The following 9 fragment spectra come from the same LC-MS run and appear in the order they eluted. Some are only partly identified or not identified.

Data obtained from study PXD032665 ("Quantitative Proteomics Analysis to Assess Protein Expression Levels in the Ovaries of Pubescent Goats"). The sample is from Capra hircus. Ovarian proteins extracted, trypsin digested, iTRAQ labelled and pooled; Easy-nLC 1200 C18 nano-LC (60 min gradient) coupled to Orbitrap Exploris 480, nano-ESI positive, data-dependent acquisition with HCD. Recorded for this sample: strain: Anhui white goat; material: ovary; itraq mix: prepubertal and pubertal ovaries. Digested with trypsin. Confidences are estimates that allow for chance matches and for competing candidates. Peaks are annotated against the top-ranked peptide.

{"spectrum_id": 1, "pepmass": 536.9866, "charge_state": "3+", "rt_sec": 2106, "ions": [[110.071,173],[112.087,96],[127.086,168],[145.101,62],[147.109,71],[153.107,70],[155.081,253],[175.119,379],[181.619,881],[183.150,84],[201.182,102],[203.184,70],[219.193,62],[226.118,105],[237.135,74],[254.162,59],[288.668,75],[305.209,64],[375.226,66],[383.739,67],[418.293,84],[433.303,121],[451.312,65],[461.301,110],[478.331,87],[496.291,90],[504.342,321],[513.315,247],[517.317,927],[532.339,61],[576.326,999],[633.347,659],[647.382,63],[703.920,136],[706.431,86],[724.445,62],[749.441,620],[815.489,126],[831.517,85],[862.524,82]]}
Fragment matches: imm(R-NH3) at 112.087, int. GP-CO at 127.086, int. GP at 155.081, y1 at 175.119, int. PQ at 226.118, int. PR at 254.162, y6-NH3²⁺ at 375.226, y6²⁺ at 383.739, y4-NH3 at 496.291, y4 at 513.315, y9²⁺ at 517.317, b2 at 576.326, b3 at 633.347, y6-NH3 at 749.441, y7-NH3 at 862.524
Top hit: [iTRAQ8plex]-VD[Carbamidomethyl]GPLPRPQLR
Estimated probability: 0.60
Runners-up: n/a
Neutral mass: 1607.938 Da

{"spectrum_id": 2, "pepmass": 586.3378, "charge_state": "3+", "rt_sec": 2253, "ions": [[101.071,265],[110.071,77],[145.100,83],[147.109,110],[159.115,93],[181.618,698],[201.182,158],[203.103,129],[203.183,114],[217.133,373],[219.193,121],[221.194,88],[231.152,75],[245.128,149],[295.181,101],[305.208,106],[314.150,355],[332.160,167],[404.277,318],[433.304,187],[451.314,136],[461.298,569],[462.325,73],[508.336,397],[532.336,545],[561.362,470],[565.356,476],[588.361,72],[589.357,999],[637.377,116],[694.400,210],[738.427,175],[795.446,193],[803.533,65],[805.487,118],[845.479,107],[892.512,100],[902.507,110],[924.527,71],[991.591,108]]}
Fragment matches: imm(Q) at 101.071, tag ion at 305.208, int. PFS-H2O at 314.150, int. PFS at 332.160, b1 at 404.277, y1-H2O at 433.304, y1 at 451.314, y2 at 508.336, b2 at 532.336, y3 at 694.400, y4 at 795.446, b5-H2O at 845.479
Top hit: [iTRAQ8plex]-VQPFSVTE[Carbamidomethyl]GK[iTRAQ8plex]
Estimated probability: 0.60
Runners-up: n/a
Neutral mass: 1755.992 Da

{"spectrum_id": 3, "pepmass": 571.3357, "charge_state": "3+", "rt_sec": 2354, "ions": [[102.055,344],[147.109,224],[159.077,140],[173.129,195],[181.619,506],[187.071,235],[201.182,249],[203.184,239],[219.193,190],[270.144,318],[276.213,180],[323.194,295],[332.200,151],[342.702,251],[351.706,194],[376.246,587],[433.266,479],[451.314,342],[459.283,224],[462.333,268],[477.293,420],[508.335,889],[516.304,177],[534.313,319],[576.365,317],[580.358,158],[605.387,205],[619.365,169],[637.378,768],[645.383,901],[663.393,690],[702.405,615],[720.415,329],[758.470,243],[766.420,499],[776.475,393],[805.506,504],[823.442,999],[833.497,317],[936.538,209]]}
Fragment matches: imm(E) at 102.055, int. GE-CO at 159.077, int. GE at 187.071, b1 at 376.246, y1 at 451.314, b2-H2O at 459.283, b2 at 477.293, y6-H2O²⁺ at 516.304, b3 at 576.365, y2-H2O at 619.365, y2 at 637.378, b4-H2O at 645.383, b4 at 663.393, b5-H2O at 758.470, y3 at 766.420, b5 at 776.475, y4 at 823.442
Top hit: [iTRAQ8plex]-ATVSLLGEE[Carbamidomethyl]K[iTRAQ8plex]
Estimated probability: 0.70
Runners-up: n/a
Neutral mass: 1710.985 Da

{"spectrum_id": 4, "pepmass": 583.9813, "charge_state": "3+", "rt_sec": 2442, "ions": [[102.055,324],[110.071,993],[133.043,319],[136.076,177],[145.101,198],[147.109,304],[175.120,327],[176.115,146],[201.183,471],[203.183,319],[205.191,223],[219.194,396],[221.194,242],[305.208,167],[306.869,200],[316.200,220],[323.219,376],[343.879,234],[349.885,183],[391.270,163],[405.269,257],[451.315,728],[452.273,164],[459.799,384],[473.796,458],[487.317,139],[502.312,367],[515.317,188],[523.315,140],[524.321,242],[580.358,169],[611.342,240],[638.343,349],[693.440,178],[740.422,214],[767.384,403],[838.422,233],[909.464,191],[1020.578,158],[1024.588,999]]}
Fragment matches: imm(E) at 102.055, y1 at 451.315, b1 at 452.273, b2 at 523.315, b2 isotope at 524.321, y2 at 580.358, b3 at 638.343, y3 at 693.440, b4 at 767.384, b5 at 838.422, b6 at 909.464
Top hit: [iTRAQ8plex]-FADEAAM[Oxidation]LEK[iTRAQ8plex] isolated at M+1
Estimated probability: 0.99
Runners-up: n/a
Elemental formula: C63[13C]14H125N17[15N]2O24S | Calculated mass: 1747.9276 Da | Cleavages seen: 9 of 9 | Neutral mass: 1748.922 Da (M+1 peak)

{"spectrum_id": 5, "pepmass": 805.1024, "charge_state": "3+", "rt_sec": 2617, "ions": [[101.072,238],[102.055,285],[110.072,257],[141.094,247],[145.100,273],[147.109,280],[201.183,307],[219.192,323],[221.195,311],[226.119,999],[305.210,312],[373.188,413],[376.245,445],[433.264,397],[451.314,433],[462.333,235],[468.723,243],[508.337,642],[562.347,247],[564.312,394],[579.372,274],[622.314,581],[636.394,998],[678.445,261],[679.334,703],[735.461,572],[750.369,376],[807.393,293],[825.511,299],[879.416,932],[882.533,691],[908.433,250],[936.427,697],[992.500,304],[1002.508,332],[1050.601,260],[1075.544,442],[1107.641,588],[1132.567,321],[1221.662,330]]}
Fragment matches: no assignments
Top hit: unknown
Neutral mass: 2412.285 Da

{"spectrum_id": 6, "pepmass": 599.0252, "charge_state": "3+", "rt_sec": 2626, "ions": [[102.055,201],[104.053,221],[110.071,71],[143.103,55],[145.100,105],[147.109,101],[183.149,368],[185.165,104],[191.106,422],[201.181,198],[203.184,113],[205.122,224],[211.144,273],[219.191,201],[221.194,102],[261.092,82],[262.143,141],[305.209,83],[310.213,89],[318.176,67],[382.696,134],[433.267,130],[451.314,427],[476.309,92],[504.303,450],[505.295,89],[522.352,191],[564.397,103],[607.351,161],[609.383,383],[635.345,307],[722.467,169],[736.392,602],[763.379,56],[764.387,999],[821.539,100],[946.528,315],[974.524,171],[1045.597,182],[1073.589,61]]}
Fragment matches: no assignments
Top hit: unknown
Neutral mass: 1794.054 Da

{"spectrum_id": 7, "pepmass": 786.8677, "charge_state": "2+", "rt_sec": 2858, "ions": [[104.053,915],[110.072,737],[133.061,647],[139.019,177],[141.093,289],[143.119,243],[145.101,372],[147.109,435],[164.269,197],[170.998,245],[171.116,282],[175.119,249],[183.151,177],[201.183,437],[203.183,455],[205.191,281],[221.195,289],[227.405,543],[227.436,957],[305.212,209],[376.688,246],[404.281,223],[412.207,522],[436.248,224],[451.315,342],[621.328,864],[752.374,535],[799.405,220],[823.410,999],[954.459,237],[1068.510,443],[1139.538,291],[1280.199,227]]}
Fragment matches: imm(M) at 104.053, y1 at 133.061, tag ion at 305.212, b1 at 436.248, b3 at 621.328, b4 at 752.374, b5 at 823.410, b6 at 954.459, b8 at 1068.510, b9 at 1139.538
Top hit: [iTRAQ8plex]-MGQMAMGGAMGIN
Estimated probability: 0.99
Runners-up: n/a
Elemental formula: C56[13C]7H109N18[15N]O19S4 | Calculated mass: 1571.7235 Da | Error: -1.7 ppm | Cleavages seen: 8 of 12 | Neutral mass: 1571.721 Da

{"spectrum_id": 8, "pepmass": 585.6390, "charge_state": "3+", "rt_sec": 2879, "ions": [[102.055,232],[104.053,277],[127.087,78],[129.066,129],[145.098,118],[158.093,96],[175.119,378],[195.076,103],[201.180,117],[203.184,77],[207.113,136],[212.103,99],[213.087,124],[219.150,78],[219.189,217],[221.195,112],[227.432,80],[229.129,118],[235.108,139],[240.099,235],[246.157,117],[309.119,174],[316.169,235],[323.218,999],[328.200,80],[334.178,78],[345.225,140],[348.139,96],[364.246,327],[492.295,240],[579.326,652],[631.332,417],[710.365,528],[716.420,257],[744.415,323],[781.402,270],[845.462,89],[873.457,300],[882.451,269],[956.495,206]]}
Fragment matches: imm(E) at 102.055, imm(M) at 104.053, y1-NH3 at 158.093, y1 at 175.119, int. SF-CO at 207.113, y2-NH3 at 229.129, int. SF at 235.108, y2 at 246.157, y3-NH3 at 328.200, int. SFV at 334.178, y3 at 345.225, y4 at 492.295, y5 at 579.326, b3 at 631.332, y6 at 710.365, a4 at 716.420, b4 at 744.415, y7 at 781.402, a5 at 845.462, b5 at 873.457, y8 at 882.451, b6-H2O at 956.495
Top hit: [iTRAQ8plex]-Q[Ammonia-loss]QSLETAMSFVAR
Estimated probability: 0.35
Runners-up: [iTRAQ8plex]-QQ[Ammonia-loss]SLETAMSFVAR, 0.35
These differ only in where the modification sits.
Neutral mass: 1753.895 Da

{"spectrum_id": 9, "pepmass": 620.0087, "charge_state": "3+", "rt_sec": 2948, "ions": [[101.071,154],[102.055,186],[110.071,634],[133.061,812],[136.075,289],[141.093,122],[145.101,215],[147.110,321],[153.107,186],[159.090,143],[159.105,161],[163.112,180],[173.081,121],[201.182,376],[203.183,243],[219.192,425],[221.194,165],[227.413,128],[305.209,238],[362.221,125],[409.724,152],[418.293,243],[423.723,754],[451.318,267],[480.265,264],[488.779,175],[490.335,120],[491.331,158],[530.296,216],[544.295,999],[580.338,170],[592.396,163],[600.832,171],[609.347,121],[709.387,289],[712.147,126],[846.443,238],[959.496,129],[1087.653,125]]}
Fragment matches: imm(Q) at 101.071, imm(E) at 102.055, imm(H) at 110.071, y1 at 133.061, b4²⁺ at 423.723, b5²⁺ at 480.265, y5 at 530.296, b6²⁺ at 544.295, b2 at 580.338, b7²⁺ at 600.832, b3 at 709.387, b4 at 846.443
Top hit: [iTRAQ8plex]-FQEHLQLQNLGIN
Estimated probability: 0.99
Runners-up: n/a
Elemental formula: C76[13C]7H132N23[15N]O24 | Calculated mass: 1857.0052 Da | Error: -0.5 ppm | Cleavages seen: 8 of 12 | Neutral mass: 1857.004 Da